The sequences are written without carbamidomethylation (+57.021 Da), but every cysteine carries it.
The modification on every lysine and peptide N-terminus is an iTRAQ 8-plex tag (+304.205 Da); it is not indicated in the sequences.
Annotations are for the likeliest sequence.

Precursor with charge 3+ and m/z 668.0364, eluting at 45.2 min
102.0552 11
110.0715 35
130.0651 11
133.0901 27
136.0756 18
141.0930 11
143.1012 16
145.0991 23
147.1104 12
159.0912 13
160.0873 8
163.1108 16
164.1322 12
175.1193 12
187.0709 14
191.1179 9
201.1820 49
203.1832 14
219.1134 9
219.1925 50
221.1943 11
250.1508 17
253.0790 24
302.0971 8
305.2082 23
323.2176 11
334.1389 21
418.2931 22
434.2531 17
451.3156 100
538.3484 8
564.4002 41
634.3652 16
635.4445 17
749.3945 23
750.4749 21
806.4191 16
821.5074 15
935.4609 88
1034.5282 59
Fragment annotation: 451.3156 [y1]; 564.4002 [y2]; 635.4445 [y3]; 750.4749 [y4]; 821.5074 [y5]; 434.2531 [b1]; 634.3652 [b3]; 749.3945 [b4]; 806.4191 [b5]; 935.4609 [b6]; 1034.5282 [b7]; 187.0709 [internal-GE]; 191.1179 [internal-FA-CO]; 219.1134 [internal-FA]; 302.0971 [internal-DGE]; 334.1389 [internal-FAD]; 102.0552 [imm. E]
Suggested sequence: ETVDGEVFADALK - high, 99%
Molecular formula: C75[13C]14H144N20[15N]2O29
Monoisotopic mass: 2001.0880 Da
Mass error: -0.3 ppm
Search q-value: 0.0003
Precursor neutral mass: 2001.087 Da
Order taken from the database: T2-V3

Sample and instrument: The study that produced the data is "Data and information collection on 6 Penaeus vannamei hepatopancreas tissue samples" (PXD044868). The sample was taken from Penaeus vannamei. Experimental condition: material: hepatopancreas; treatment: white spot syndrome virus infection; time: 12 h post infection. enzyme=trypsin. The mass spectrometer used for acquisition was Q Exactive HF.